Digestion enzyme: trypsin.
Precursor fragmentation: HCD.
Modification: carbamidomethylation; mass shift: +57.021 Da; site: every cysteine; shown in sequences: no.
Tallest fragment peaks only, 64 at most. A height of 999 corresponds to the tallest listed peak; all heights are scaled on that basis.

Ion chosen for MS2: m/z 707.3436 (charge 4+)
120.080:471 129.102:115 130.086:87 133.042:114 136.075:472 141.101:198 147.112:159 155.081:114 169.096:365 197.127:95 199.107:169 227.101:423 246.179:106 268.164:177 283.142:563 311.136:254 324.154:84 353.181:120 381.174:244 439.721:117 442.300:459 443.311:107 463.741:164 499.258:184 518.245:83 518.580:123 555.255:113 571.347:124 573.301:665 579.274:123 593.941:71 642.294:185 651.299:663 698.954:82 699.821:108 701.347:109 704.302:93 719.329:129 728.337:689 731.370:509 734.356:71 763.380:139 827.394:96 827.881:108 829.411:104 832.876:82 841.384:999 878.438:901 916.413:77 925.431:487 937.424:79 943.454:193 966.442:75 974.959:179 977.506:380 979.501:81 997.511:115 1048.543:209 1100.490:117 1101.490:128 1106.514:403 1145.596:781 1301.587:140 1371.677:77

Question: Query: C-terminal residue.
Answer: Residue: lysine (K).

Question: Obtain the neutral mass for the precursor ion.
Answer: 2825.345 Da, i.e. (m/z − 1.00728) × 4.

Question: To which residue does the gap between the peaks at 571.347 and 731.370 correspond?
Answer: Peak-to-peak difference 160.023; matches cysteine (C) with carbamidomethylation, residue mass 160.031.

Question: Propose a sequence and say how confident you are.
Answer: KSRPNASGGAACSGPGPEPAVFCEPVVK
Conf.: 99%

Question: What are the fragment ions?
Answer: 841.384 = b18++, 878.438 = y7, 1145.596 = y10, 728.337 = b16++, 573.301 = y10++, 651.299 = b14++, 731.370 = y6, 925.431 = b20++, 120.080 = F immonium, 442.300 = y4, 227.101 = int(PE), 977.506 = y8, 169.096 = int(PA), 381.174 = int(PGPE), 1048.543 = y9, 141.101 = int(PA-CO), 642.294 = b14-H2O++, 499.258 = b11++, 974.959 = b21++, 268.164 = int(PAV), 199.107 = b2-NH3, 463.741 = b10++, 147.112 = y1, 1301.587 = b14, 763.380 = y14++, 719.329 = b16-H2O++, 571.347 = y5, 518.580 = b17+++ M+1, 579.274 = b12++, 439.721 = y7++, 129.102 = y1-H2O, 997.511 = b11, 133.042 = C(cam) immonium, 155.081 = int(GP), 699.821 = b15++, 246.179 = y2, 197.127 = int(PV), 704.302 = int(PAVFCE), 130.086 = y1-NH3, 324.154 = int(PEP), 518.245 = b17+++, 832.876 = b18-NH3++, 979.501 = b11-H2O, 1371.677 = y12, 966.442 = b21-NH3++

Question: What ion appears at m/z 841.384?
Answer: m/z 841.384 is assigned as b18++, that is, the first 18 residues (KSRPNASGGAACSGPGPE), charge 2+.

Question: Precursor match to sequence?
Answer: The m/z should be 707.3470 in theory, so the error is -4.8 ppm.

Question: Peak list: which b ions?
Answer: b10, b11, b12, b14, b15, b16, b17, b18, b20 and b21.